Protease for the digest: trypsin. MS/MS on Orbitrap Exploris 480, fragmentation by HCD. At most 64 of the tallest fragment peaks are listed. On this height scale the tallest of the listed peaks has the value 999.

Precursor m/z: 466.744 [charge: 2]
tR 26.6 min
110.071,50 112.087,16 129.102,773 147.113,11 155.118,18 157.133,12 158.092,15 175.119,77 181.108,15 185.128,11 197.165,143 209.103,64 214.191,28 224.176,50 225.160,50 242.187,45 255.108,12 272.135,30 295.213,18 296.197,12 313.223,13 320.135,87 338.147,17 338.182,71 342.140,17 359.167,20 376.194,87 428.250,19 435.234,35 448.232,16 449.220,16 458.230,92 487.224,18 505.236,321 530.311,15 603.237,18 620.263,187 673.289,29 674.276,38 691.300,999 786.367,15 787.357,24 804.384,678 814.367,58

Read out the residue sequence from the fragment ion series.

Neutral mass 931.473 Da (precursor m/z 466.744, 2+).

Beginning at water plus a proton (19.018), read the y ions from the C-terminus:
y1 175.119: +156.101 = R
y3 376.194: +201.075 = a gap consistent with N + S
y4 505.236: +129.042 = E
y5 620.263: +115.027 = D
y6 691.300: +71.037 = A
y7 804.384: +113.084 = L/I
Beyond the last y ion, up to the whole peptide (MH+): 128.10 = K

b series, read from the N-terminus, beginning at a proton (1.007):
b2 242.187: +241.180 = a gap consistent with K + L/I
b3 313.223: +71.036 = A
b4 428.250: +115.027 = D

From these steps alone: KLADE[gap 201.075]R. Leu and Ile weigh the same, so both are written L.

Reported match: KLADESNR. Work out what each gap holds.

SN weighs 201.075, for the gap of 201.075.
Calculated mass 931.472 Da; observed 931.473 Da.

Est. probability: 99%
Fragment annotation: imm(R-NH3) at 112.087 | int. LA-CO at 157.133 | y(1)-NH3 at 158.092 | y(1) at 175.119 | int. LA at 185.128 | a(2) at 214.191 | b(2)-H2O at 224.176 | b(2)-NH3 at 225.160 | b(2) at 242.187 | y(2)-NH3 at 272.135 | b(3)-H2O at 295.213 | b(3)-NH3 at 296.197 | b(3) at 313.223 | y(3)-NH3 at 359.167 | y(3) at 376.194 | b(4) at 428.250 | prec-NH3++ at 458.230 | y(4)-H2O at 487.224 | y(4) at 505.236 | y(5)-NH3 at 603.237 | y(5) at 620.263 | y(6)-H2O at 673.289 | y(6)-NH3 at 674.276 | y(6) at 691.300 | y(7)-H2O at 786.367 | y(7)-NH3 at 787.357 | y(7) at 804.384